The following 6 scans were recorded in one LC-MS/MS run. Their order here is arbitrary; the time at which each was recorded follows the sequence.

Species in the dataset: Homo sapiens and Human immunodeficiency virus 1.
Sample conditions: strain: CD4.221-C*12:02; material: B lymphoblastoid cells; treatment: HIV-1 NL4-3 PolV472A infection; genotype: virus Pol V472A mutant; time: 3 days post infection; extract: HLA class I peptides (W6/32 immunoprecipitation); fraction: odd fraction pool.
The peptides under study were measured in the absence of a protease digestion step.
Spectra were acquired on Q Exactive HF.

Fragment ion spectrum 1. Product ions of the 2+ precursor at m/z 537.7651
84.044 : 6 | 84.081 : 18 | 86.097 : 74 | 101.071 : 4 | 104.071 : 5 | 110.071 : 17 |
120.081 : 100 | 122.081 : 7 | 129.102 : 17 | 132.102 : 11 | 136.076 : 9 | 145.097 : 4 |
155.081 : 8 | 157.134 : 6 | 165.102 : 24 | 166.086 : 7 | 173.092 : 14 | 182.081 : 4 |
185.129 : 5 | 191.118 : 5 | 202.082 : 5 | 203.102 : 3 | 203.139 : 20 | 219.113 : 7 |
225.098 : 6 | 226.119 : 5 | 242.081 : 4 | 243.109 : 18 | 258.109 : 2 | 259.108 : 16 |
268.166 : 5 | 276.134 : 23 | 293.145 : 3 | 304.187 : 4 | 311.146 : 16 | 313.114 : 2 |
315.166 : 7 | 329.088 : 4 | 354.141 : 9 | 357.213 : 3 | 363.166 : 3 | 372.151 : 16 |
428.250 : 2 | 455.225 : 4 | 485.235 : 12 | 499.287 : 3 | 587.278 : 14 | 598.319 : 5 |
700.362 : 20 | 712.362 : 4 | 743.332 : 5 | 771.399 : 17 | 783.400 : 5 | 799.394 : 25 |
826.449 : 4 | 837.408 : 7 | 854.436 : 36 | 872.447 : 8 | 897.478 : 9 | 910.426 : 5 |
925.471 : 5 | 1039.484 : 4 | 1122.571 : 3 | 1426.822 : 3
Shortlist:
1. FQSNLIESH | confident, 99%
Ion assignments:
imm(E-18) 84.044
imm(L/I) 86.097
imm(Q) 101.071
imm(H) 110.071
imm(F) 120.081
internal SN 202.082
y2-18 225.098
y2 243.109
b2-17 259.108
b2 276.134
internal SNL 315.166
y3-18 354.141
b3 363.166
y3 372.151
internal SNLI 428.250
y8-18^2 455.225
y4 485.235
y5 598.319
y6 712.362
y7 799.394
y8-17 910.426
Eluted at 44.9 min

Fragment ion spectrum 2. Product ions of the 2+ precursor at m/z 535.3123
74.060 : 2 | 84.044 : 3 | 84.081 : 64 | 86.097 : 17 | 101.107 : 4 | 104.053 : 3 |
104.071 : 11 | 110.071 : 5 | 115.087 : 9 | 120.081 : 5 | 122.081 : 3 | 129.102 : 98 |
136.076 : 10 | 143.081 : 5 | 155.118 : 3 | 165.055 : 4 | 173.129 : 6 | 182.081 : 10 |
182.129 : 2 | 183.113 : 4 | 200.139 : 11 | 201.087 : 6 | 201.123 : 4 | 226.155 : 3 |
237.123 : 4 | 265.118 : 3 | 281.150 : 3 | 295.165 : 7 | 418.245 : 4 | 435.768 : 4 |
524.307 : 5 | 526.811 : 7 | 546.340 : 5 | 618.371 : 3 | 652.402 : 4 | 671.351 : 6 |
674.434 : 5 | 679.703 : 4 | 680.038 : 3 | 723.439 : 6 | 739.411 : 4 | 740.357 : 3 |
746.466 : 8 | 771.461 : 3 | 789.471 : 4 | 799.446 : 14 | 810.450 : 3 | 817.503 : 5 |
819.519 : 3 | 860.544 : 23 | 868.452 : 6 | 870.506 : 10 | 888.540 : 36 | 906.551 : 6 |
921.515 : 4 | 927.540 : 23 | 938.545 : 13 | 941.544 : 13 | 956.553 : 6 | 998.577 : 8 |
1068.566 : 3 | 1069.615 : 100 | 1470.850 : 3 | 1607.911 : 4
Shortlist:
1. AAKKRFSVY | confident, 99%
Ion assignments:
imm(K-17) 84.081
imm(K) 101.107
a2 115.087
imm(F) 120.081
imm(Y) 136.076
b2 143.081
y1 182.081
b4^2 200.139
y2 281.150
b8-18^2 435.768
y5 671.351
b7-18 771.461
b7 789.471
y6 799.446
a8 860.544
b8 888.540
y7 927.540
y8 998.577
precursor 1069.615
Apparently also in the isolation window: KAFAKKTYL, charge 2, m/z 535.32; its peaks: y2 295.165, b4 418.245, y4 524.307, b5 546.340, y5 652.402, b6 674.434, y6 723.439, y7 870.506, b8 938.545, y8 941.544
Eluted at 29.3 min

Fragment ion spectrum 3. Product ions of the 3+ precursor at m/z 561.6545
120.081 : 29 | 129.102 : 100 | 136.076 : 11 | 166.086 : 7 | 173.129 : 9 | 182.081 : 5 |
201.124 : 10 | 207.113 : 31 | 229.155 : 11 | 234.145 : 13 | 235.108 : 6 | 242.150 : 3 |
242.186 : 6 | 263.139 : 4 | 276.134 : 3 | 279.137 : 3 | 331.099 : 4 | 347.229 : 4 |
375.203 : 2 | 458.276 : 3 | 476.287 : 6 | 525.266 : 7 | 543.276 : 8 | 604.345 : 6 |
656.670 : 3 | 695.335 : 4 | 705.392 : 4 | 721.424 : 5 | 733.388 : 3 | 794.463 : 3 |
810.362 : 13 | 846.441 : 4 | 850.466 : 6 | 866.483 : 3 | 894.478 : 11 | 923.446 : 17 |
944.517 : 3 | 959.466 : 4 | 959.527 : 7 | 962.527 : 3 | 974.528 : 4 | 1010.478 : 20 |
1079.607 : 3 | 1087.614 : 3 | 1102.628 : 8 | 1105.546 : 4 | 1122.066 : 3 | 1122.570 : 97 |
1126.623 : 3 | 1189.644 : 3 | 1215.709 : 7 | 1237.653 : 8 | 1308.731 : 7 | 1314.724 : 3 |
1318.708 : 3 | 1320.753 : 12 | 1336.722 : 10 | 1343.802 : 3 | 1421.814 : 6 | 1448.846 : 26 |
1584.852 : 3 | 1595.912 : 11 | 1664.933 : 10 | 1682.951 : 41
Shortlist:
1. SFKLQTKEFQVLKS | confident, 99%
Ion assignments:
imm(F) 120.081
a2 207.113
y2 234.145
b2 235.108
y3 347.229
internal FQV 375.203
b4-18 458.276
b4 476.287
b5 604.345
b6 705.392
y6 721.424
y7 850.466
b8-18 944.517
b8 962.527
y9 1079.607
b10 1237.653
a11 1308.731
b11-18 1318.708
y11 1320.753
b11 1336.722
y12 1448.846
y13 1595.912
precursor 1682.951
Eluted at 47.5 min

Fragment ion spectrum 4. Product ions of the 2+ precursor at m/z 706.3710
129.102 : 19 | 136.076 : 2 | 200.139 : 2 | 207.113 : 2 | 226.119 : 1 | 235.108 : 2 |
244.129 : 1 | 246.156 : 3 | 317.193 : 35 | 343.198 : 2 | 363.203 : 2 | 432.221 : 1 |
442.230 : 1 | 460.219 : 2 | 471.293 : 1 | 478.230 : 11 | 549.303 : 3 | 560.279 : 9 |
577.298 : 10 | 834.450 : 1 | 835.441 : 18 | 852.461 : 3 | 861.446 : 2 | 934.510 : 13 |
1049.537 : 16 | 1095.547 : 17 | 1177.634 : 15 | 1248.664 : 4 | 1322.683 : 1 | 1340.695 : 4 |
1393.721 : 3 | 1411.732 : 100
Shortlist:
1. YAKDVKFGADARA | confident, 99%
Ion assignments:
imm(Y) 136.076
internal AK 200.139
a2 207.113
b2 235.108
internal KD 244.129
y2 246.156
y3 317.193
internal KDV 343.198
b3 363.203
y4 432.221
b4-18 460.219
internal KDVK 471.293
b4 478.230
a5 549.303
y6 560.279
b5 577.298
b7-18 834.450
y8 835.441
b7 852.461
y9 934.510
y10 1049.537
b10 1095.547
y11 1177.634
y12 1248.664
b12 1322.683
precursor 1411.732
Eluted at 32.3 min

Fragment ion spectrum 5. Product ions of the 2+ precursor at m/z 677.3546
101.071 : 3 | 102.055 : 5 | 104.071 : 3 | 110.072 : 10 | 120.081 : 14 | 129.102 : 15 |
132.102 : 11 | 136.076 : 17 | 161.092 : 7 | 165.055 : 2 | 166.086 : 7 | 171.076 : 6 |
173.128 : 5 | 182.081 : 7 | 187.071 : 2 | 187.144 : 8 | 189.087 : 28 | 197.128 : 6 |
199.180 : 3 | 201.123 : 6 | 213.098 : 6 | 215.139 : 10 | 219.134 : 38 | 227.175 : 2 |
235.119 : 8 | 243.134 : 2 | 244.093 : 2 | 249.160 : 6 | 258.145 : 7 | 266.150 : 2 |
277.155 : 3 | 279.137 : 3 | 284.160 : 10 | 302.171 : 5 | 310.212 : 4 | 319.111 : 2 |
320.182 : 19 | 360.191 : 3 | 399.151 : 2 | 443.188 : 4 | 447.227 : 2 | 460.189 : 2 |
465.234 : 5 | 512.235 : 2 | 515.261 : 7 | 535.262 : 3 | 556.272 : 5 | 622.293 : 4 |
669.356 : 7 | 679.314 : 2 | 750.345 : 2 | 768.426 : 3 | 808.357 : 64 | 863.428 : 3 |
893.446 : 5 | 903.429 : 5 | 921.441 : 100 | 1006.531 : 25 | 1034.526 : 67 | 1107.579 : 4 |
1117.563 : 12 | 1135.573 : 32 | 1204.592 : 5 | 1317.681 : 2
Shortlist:
1. RAYGSSGELITSL | confident, 99%
Ion assignments:
imm(E) 102.055
y1 132.102
imm(Y) 136.076
internal TS-28 161.092
internal TS-18 171.076
internal GE 187.071
internal IT-28 187.144
internal TS 189.087
internal IT-18 197.128
internal LI-28 199.180
y2-18 201.123
internal IT 215.139
y2 219.134
internal LI 227.175
internal EL 243.134
y3-18 302.171
y3 320.182
b5 535.262
b6 622.293
b7 679.314
b8 808.357
a9 893.446
b9-18 903.429
b9 921.441
a10 1006.531
b10 1034.526
a11 1107.579
b11-18 1117.563
b11 1135.573
b12-18 1204.592
Eluted at 55.5 min

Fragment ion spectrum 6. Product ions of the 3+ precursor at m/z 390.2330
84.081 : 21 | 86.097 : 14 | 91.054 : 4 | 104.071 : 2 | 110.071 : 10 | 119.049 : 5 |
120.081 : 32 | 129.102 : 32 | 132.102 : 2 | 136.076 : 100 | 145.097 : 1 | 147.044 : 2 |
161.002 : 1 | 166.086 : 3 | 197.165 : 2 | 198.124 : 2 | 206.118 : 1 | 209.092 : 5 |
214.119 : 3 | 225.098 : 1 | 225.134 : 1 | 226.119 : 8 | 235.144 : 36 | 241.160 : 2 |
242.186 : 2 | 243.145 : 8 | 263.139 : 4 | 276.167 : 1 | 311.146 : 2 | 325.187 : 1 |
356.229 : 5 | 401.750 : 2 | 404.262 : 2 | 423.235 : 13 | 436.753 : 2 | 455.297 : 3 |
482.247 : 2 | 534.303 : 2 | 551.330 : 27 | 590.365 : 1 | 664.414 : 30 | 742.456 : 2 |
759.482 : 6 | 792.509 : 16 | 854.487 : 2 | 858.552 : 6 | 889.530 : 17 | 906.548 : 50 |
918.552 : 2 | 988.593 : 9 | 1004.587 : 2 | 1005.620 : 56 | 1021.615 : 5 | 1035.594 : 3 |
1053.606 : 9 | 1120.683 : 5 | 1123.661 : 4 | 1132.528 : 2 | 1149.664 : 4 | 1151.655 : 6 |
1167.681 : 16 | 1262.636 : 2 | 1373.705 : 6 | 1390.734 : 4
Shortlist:
1. YVNKIKTRF | confident, 99%
Ion assignments:
imm(K-17) 84.081
imm(L/I) 86.097
imm(F) 120.081
imm(Y) 136.076
y1 166.086
internal VN 214.119
a2 235.144
internal KI 242.186
internal NK 243.145
b2 263.139
y4^2 276.167
internal NKI 356.229
y3 423.235
internal VNKI 455.297
y4-17 534.303
y4 551.330
y5 664.414
y6 792.509
y7-17 889.530
y7 906.548
y8-17 988.593
y8 1005.620
Eluted at 31.7 min